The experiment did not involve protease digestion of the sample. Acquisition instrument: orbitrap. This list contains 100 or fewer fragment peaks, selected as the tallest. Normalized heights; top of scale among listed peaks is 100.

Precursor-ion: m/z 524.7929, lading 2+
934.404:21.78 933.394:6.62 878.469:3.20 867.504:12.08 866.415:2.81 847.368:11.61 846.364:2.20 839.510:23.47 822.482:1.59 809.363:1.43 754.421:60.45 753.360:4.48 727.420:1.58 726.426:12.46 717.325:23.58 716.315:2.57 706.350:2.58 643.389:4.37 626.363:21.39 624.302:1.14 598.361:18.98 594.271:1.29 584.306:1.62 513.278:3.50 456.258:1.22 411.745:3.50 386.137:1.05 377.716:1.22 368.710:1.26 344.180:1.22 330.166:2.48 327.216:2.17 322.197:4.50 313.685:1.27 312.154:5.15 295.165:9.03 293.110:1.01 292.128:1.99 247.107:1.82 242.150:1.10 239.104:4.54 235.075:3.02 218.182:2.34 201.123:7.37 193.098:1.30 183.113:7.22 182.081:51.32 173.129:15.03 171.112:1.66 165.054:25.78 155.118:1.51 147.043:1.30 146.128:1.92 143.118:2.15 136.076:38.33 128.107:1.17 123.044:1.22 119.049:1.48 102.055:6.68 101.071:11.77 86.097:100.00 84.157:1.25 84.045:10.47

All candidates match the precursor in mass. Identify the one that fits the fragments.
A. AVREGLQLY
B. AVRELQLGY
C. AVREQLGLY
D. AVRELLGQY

A, peptide AVREGLQLY. Series b and y, matched ions: 12 for A, 7 for B, 10 for C and 6 for D.

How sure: 0.99
Peak annotations:
84.05: immonium E-H2O
86.10: immonium L/I
101.07: immonium Q
102.06: immonium E
136.08: immonium Y
143.12: a2
171.11: b2
182.08: y1
242.15: internal LQ
295.17: y2
313.69: b6(2+)
327.22: b3
368.71: b7-H2O(2+)
377.72: b7(2+)
456.26: b4
513.28: b5
626.36: b6
726.43: a7
754.42: b7
839.51: a8
867.50: b8
878.47: y7